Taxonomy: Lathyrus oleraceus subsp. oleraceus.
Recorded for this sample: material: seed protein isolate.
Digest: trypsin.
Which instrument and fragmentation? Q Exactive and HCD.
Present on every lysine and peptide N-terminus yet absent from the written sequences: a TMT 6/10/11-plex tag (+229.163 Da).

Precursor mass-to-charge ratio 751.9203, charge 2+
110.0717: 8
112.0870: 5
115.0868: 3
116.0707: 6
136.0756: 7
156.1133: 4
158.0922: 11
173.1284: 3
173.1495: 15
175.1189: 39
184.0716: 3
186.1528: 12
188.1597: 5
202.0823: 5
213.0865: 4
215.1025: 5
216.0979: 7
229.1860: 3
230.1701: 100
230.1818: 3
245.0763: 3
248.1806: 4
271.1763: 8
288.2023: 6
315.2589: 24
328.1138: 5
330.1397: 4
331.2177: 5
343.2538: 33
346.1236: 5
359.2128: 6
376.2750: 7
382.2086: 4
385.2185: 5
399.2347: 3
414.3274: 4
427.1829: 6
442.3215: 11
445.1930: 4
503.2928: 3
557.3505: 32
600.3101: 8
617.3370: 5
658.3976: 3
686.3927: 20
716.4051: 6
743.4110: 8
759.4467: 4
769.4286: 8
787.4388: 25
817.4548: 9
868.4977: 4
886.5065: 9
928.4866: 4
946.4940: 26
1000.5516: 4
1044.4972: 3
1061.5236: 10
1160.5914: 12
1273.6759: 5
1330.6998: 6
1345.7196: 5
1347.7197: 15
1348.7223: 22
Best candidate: LVDETVNSQLR
Certainty: 99%
Modified residues: only the fixed ones
Chemical formula: C61[13C]4H112N17[15N]O22
Error: -2.8 ppm
Explained intensity: 75%
Bonds covered: 9 of 10
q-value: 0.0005
Protein match: Eukaryotic translation initiation factor 3 subunit L (KIW84_050768, A0A9D5ACW5)
Position in protein: 331-341
Observed mass: 1501.826 Da
Order not shown by the fragments: S8-Q9
Assignments: [(230.17, "whole tag"), (175.12, "y1"), (343.25, "b1"), (557.35, "b3"), (946.49, "y8"), (787.44, "b5"), (315.26, "a1"), (686.39, "b4"), (1160.59, "y10"), (158.09, "y1-NH3"), (442.32, "b2"), (1061.52, "y9"), (817.45, "y7"), (886.51, "b6"), (743.41, "precursor-NH3++"), (769.43, "b5-H2O"), (271.18, "y2-NH3"), (600.31, "y5-NH3"), (216.10, "internal SQ"), (716.41, "y6"), (288.20, "y2"), (617.34, "y5"), (202.08, "internal NS"), (328.11, "internal DET-H2O"), (112.09, "R-NH3 immonium"), (215.10, "internal VD"), (346.12, "internal DET"), (759.45, "a5"), (1000.55, "b7"), (414.33, "a2"), (928.49, "y8-H2O"), (868.50, "b6-H2O"), (330.14, "internal NSQ"), (445.19, "internal VDET"), (503.29, "y4"), (399.23, "y3-NH3"), (1044.50, "y9-NH3"), (658.40, "a4"), (245.08, "internal DE"), (184.07, "internal NS-H2O")]